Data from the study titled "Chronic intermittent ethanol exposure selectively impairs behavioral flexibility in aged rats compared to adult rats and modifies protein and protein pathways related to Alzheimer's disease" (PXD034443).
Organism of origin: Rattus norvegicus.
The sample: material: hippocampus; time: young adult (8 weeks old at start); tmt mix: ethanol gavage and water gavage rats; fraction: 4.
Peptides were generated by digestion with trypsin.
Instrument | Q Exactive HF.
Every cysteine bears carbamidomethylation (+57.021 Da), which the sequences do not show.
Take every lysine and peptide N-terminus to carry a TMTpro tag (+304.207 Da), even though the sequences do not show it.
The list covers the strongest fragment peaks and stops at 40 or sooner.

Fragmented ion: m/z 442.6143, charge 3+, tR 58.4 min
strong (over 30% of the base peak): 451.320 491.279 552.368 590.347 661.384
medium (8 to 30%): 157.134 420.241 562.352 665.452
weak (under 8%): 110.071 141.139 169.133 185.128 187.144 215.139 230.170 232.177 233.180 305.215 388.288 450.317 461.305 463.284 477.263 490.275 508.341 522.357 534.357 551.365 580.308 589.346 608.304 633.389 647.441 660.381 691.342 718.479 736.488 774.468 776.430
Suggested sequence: DAVAITK
ID confidence: 0.99
Modified residues: only the fixed ones; Matched intensity: 90%; Backbone bonds with an ion: 6 of 6; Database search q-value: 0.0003; Protein match: Vacuolar protein sorting-associated protein 45 (Vps45, O08700); Residues: 444-450; Species: Rattus norvegicus; Observed mass: 1324.821 Da
Fragment ions:
m/z 157.134: int(AI-CO)
m/z 185.128: int(AI)
m/z 187.144: int(IT-CO)
m/z 215.139: int(IT)
m/z 305.215: intact tag
m/z 420.241: b1
m/z 451.320: y1
m/z 463.284: a2
m/z 491.279: b2
m/z 534.357: y2-H2O
m/z 552.368: y2
m/z 562.352: a3
m/z 590.347: b3
m/z 633.389: a4
m/z 647.441: y3-H2O
m/z 661.384: b4
m/z 665.452: y3
m/z 718.479: y4-H2O
m/z 736.488: y4
m/z 774.468: b5